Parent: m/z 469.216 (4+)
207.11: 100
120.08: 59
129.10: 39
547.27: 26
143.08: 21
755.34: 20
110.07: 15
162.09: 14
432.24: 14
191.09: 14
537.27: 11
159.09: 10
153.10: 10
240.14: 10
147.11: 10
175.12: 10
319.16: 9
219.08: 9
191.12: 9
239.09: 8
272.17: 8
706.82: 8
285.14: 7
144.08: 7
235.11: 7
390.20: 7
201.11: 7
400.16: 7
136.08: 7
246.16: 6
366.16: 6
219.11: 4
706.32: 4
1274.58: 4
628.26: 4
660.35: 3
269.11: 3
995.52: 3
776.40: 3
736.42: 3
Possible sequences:
1. SFPMHFDEKSMFAGDK 99%
Formula: C84H120N20O25S2
Monoisotopic mass: 1872.8175 Da
Species: Homo sapiens
Order not fixed by the main ion series: S1-F2, P3-M4, F6-K9, S10-M11, G14-D15
Labelled peaks: 147.11 is y1 +K, 319.16 is y3 +GD, 390.20 is y4 +A, 537.27 is y5 +F, 755.34 is y7 +SM, 1274.58 is y11, 706.32 is y12^2 +H, 235.11 is b2 +SF, 129.10 is y1-H2O, 207.11 is a2, 191.09 is SM-CO internal, 191.12 is FA-CO internal, 219.08 is SM internal, 219.11 is FA internal, 269.11 is MH internal, 285.14 is HF internal, 366.16 is PMH internal, 400.16 is HFD internal, 628.26 is PMHFD internal, 110.07 is imm H, 120.08 is imm F

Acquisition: Sampled organism(s): Homo sapiens. The proteins had been digested by trypsin. Fragmentation = HCD.